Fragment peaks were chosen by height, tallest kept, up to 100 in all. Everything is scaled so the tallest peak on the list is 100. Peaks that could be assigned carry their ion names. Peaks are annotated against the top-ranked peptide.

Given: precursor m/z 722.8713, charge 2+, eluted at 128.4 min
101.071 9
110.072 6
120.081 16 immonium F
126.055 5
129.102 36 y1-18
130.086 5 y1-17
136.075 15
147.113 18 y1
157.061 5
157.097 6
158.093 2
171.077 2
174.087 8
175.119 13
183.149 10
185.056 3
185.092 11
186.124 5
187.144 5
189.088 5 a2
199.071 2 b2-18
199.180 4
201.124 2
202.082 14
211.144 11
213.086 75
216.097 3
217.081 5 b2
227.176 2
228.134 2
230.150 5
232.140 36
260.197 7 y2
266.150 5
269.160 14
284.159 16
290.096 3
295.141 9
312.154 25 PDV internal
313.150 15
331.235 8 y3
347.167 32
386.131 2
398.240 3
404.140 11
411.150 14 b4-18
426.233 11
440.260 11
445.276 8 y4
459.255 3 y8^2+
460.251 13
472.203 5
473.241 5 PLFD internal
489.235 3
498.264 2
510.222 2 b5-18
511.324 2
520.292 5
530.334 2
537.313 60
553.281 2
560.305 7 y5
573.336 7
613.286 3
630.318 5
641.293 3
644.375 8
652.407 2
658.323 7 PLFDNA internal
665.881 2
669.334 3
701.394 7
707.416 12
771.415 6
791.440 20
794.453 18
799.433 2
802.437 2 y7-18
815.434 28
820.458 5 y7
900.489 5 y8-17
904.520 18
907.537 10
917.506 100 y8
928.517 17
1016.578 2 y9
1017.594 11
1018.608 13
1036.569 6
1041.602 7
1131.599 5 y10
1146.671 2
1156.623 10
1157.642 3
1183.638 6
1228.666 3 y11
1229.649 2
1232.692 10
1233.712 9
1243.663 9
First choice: ESPDVPLFDNALK (99%)
Modified residues: none
Chemical formula: C65H101N15O22
Calculated monoisotopic mass: 1443.7246 Da
Mass error: +2.4 ppm
From protein: Hsp70/Hsp90 co-chaperone CNS1 (CNS1, P33313)
Location: 346-358
Order not fixed by the main ion series: E1-S2, L7-F8

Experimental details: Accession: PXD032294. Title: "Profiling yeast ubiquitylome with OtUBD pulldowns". Organism(s): Saccharomyces cerevisiae. Experimental condition: material: whole cell lysate, affinity pulldown eluate; medium: YPD; time: mid-exponential phase. The enzyme used for digestion was trypsin. The spectra were recorded on Q Exactive.